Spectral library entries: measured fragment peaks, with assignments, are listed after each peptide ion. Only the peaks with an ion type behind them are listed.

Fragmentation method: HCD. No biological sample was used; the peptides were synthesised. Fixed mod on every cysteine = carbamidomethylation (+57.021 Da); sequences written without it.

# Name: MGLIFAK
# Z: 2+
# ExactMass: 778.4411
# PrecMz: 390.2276
"m/z","Relative intensity","Ion"
"104.053","0.51","Imm-M"
"147.113","0.07","y1"
"161.074","0.04","a2"
"189.068","0.15","b2"
"218.150","0.08","y2"
"284.197","0.04","int(GLI)"
"302.153","0.07","b3"
"365.217","0.18","y3"
"381.714","0.04","precursor-NH3 2+"
"431.266","0.04","int(GLIF)"
"478.303","0.19","y4"
"591.386","0.17","y5"
"648.407","1.00","y6"
Reliability: confident

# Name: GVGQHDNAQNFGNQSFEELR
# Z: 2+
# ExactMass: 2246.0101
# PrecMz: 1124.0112
"m/z","Relative intensity","Ion"
"110.071","0.96","Imm-H"
"129.102","0.32","a2"
"157.097","0.36","b2"
"175.119","0.80","y1"
"253.093","0.59","int(HD)"
"288.203","1.00","y2"
"367.136","0.27","int(HDN)"
"417.245","0.45","y3"
"438.172","0.49","int(GQHD)"
"451.240","0.45","a5"
"479.235","0.39","b5"
"546.286","0.22","y4"
"594.260","0.40","b6"
"691.285","0.16","b7-NH3"
"693.357","0.28","y5"
"708.300","0.25","b7"
"762.324","0.16","b8-NH3"
"779.340","0.32","b8"
"780.387","0.52","y6"
"891.421","0.16","y7-NH3"
"908.442","0.29","y7"
"1022.484","0.21","y8"
"1079.514","0.84","y9"
"1226.575","0.51","y10"
"1323.590","0.19","y11-NH3"
"1340.621","0.61","y11"
"1451.667","0.22","y12-NH3"
"1468.673","0.34","y12"
"1539.719","0.30","y13"
"1653.753","0.29","y14"
"1654.767","0.38","y14 iso1"
"1768.810","0.32","y15"
Reliability: confident